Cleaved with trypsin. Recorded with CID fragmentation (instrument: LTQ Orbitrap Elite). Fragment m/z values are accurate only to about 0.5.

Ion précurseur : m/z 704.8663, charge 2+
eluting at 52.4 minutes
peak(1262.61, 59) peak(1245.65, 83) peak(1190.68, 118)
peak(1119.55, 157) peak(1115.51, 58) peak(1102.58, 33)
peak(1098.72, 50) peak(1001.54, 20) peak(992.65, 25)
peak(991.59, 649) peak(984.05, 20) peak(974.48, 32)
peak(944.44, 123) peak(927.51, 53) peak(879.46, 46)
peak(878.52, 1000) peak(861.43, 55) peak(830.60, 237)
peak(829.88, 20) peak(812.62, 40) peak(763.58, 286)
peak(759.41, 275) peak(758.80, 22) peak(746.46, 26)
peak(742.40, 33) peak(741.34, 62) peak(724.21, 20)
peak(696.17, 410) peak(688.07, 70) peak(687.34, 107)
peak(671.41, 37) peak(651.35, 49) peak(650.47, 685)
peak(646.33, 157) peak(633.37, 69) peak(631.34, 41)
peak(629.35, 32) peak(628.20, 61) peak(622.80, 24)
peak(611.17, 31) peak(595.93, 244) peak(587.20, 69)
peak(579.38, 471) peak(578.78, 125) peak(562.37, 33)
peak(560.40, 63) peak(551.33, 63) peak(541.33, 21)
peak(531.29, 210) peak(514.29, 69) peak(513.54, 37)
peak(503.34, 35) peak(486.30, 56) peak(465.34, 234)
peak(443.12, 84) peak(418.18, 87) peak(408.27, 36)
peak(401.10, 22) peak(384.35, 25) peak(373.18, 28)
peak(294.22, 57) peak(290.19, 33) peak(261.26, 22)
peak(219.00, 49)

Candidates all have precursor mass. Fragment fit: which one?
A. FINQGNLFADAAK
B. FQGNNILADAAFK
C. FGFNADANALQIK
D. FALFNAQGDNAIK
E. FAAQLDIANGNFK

Option E: FAAQLDIANGNFK.

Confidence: 99%
Peak labels: {"y2 +FK": 294.22, "y3 +N": 408.27, "y4 +G": 465.34, "y5 +N": 579.38, "y6 +A": 650.47, "y7 +I": 763.58, "y8 +D": 878.52, "y9 +L": 991.59, "y10 +Q": 1119.55, "y10++": 560.40, "y11 +A": 1190.68, "y11++": 595.93, "b2 +FA": 219.00, "b3 +A": 290.19, "b4 +Q": 418.18, "b5 +L": 531.29, "b6 +D": 646.33, "b7 +I": 759.41, "b8 +A": 830.60, "b9 +N": 944.44, "b10 +G": 1001.54, "b11 +N": 1115.51, "b12 +F": 1262.61, "y5-NH3": 562.37, "y6-NH3": 633.37, "y7-NH3": 746.46, "y8-NH3": 861.43, "y9-NH3": 974.48, "y10-NH3": 1102.58, "b5-H2O": 513.54, "b5-NH3": 514.29, "b7-H2O": 741.34, "b8-H2O": 812.62, "b9-NH3": 927.51, "b11-NH3": 1098.72, "b12-NH3": 1245.65, "a5": 503.34, "precursor-H2O++": 696.17, "y6 isotope": 651.35, "y8 isotope": 879.46, "y9 isotope": 992.65}